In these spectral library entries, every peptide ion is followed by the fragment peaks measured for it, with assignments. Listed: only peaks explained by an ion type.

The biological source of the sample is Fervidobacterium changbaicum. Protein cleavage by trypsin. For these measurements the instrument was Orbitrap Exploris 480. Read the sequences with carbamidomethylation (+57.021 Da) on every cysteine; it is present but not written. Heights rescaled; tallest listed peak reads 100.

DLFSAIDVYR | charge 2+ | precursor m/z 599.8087
120.0807 100 immonium F
136.0757 7 immonium Y
175.1193 16 y_1
201.1230 95 a_2
207.1115 12 internal FS-CO
217.0976 4 internal FS-H2O
229.1182 41 b_2
235.1081 8 internal FS
321.1557 6 y_2-NH3
338.1844 8 y_2
376.1861 6 b_3
387.1861 3 internal SAID
420.2271 3 y_3-NH3
437.2514 25 y_3
445.2074 3 b_4-H2O
516.2469 4 b_5-H2O
535.2590 4 y_4-NH3
552.2779 21 y_4
665.3593 27 y_5
736.3947 35 y_6
805.4212 3 y_7-H2O
823.4283 82 y_7
952.4961 5 y_8-H2O
970.4955 50 y_8
Reliability: almost certain

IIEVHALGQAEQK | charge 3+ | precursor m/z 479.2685
129.1022 100 y_1-H2O
130.0865 26 y_1-NH3
147.1128 51 y_1
199.1803 60 a_2
227.1762 15 b_2
257.1599 12 y_2-H2O
258.1451 19 y_2-NH3
275.1713 11 y_2
296.6775 5 b_5++
348.1644 13 internal EVH-H2O
366.1770 21 internal EVH
386.2022 11 y_3-H2O
437.2162 11 internal EVHA
475.2520 12 y_4
491.2594 55 y_9++
540.7902 10 y_10++
596.3065 11 y_11-H2O++
605.3184 10 y_11++
660.3302 38 y_6
661.8599 20 y_12++
663.3852 7 b_6
773.4153 39 y_7
827.4292 6 y_8-NH3
844.4523 50 y_8
981.5096 13 y_9
1080.5812 4 y_10
Reliability: almost certain

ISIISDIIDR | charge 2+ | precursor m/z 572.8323
173.1285 43 a_2
175.1192 45 y_1
183.1128 13 b_2-H2O
201.1228 53 b_2
296.1974 43 b_3-H2O
314.2089 16 b_3
516.3109 35 y_4
631.3397 19 y_5
718.3729 100 y_6
814.4368 13 y_7-NH3
831.4503 96 y_7
944.5406 36 y_8
1031.5715 49 y_9
Reliability: almost certain

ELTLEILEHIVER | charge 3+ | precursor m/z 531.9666
175.1184 13 y_1
199.1802 5 internal IL-CO
215.1387 100 a_2
225.1236 10 b_2-H2O
227.1756 5 internal IL
243.1334 41 b_2
267.1071 3 internal EH
304.1610 6 y_2
326.1703 15 b_3-H2O
327.1902 18 y_5++
344.1809 17 b_3
356.2169 6 internal LEI
380.1910 3 internal LEH
382.7045 6 y_6-H2O++
391.7097 8 y_6++
403.2301 14 y_3
439.2520 3 b_4-H2O
448.2532 25 y_7++
457.2648 4 b_4
504.7925 15 y_8++
516.3139 23 y_4
560.3087 24 y_9-H2O++
569.3131 27 y_9++
625.8610 8 y_10++
653.3716 34 y_5
676.3855 9 y_11++
782.4135 34 y_6
895.4973 43 y_7
1008.5841 18 y_8
1137.6228 12 y_9
Reliability: almost certain

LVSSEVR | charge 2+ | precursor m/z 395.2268
158.0923 2 y_1-NH3
159.1127 1 internal VS-CO
175.1187 10 y_1
185.1645 67 a_2
187.1074 2 internal VS
213.1595 12 b_2
257.1606 4 y_2-NH3
274.1871 18 y_2
286.1027 3 internal SSE-H2O
304.1140 4 internal SSE
490.2626 6 y_4
559.2841 3 y_5-H2O
560.2694 3 y_5-NH3
577.2928 100 y_5
658.3474 3 y_6-H2O
676.3613 18 y_6
Reliability: almost certain

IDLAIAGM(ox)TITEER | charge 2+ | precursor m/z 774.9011
175.1187 25 y_1
185.1293 28 internal LA
201.1225 20 a_2
229.1183 51 b_2
300.1548 53 internal DLA
304.1620 19 y_2
342.2015 77 b_3
413.2390 59 b_4
534.2483 29 y_4
888.4391 72 y_8-CH4SO
952.4324 59 y_8
959.4817 100 y_9-CH4SO
1023.4719 93 y_9
1072.5658 36 y_10-CH4SO
1136.5641 44 y_10
1143.6038 25 y_11-CH4SO
Reliability: almost certain